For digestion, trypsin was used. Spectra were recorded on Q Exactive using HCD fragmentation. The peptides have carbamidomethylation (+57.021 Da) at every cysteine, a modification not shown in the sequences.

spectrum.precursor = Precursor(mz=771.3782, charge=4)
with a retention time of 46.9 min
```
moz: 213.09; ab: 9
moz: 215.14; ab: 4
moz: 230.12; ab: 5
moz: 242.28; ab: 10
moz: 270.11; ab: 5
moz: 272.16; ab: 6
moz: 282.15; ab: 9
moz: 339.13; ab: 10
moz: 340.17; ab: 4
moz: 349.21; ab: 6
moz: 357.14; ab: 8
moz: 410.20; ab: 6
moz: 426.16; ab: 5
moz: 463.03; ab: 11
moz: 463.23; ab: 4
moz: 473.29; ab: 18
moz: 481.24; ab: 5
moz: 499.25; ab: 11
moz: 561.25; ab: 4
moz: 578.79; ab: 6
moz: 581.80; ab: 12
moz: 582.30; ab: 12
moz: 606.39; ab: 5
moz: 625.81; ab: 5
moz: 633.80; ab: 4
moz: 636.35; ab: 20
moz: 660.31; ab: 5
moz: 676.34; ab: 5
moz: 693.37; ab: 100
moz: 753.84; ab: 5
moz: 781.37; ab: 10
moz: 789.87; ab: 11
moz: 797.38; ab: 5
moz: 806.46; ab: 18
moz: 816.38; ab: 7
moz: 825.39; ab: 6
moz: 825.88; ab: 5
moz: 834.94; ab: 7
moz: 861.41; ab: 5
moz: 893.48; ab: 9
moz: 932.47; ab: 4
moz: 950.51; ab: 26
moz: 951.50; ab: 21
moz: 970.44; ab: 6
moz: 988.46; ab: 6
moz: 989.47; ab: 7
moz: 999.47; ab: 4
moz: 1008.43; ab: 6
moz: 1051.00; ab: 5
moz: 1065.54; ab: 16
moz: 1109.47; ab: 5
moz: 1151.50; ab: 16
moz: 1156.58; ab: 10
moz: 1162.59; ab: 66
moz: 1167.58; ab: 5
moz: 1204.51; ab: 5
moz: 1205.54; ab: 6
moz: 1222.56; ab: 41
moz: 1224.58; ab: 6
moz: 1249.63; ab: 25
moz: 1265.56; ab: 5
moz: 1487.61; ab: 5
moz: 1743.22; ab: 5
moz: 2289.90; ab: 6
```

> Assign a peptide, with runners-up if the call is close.
- LTNANSHSYYAPTTGAAISPDGSIGYGQIR [0.99]

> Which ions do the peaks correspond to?
213.09 = int(PD); 215.14 = b2; 230.12 = int(TGA); 270.11 = int(PDG); 272.16 = int(AIS); 357.14 = int(SPDG); 473.29 = y4; 499.25 = int(PTTGAA); 581.80 = y11++; 582.30 = y11++ iso1; 636.35 = y5; 660.31 = b12++; 676.34 = y6-NH3; 693.37 = y6; 781.37 = b15-NH3++; 789.87 = b15++; 806.46 = y7; 816.38 = b16-H2O++; 825.39 = b8; 893.48 = y8; 950.51 = y9; 970.44 = b9-H2O; 988.46 = b9; 989.47 = b9 iso1; 1065.54 = y10; 1151.50 = b10; 1162.59 = y11; 1205.54 = b11-NH3; 1222.56 = b11; 1249.63 = y12